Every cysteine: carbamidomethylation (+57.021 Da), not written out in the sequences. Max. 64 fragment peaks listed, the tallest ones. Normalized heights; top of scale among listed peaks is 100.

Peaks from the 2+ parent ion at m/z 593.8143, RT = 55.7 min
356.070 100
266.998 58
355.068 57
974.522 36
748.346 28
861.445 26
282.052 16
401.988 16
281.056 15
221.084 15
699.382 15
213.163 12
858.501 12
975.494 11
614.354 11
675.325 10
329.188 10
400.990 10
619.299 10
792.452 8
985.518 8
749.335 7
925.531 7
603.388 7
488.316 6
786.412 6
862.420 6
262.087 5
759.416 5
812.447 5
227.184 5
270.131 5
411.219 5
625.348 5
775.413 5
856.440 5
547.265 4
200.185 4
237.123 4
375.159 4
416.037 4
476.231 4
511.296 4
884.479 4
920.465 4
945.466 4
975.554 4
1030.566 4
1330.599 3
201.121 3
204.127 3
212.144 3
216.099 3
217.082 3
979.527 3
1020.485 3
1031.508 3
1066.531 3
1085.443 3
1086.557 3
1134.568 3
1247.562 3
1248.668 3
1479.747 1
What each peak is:
* 262.087 = b2
* 329.188 = y3
* 375.159 = b3
* 699.382 = y7
* 812.447 = y8
* 925.531 = y9
Sequence: NM[Oxidation]LLVGVDGPR (0.90)
Modifications: oxidation on M2
Elemental formula: C50H87N15O16S
Precursor mass error: -3.0 ppm
Intensity explained: 7%
Bond coverage: 4 of 10
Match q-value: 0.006

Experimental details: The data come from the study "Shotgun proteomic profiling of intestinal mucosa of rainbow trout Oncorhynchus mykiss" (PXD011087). Organism: Oncorhynchus mykiss. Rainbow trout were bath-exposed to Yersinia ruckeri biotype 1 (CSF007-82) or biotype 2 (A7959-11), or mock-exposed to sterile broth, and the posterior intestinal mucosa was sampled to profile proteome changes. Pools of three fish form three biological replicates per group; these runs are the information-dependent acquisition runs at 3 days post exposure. Sample conditions: material: posterior intestinal mucosa; treatment: mock exposure (sterile tryptic soya broth); time: 3 days post exposure; extract: FASP tryptic digest. Cleaved with trypsin. Note that the instrument was TripleTOF 5600.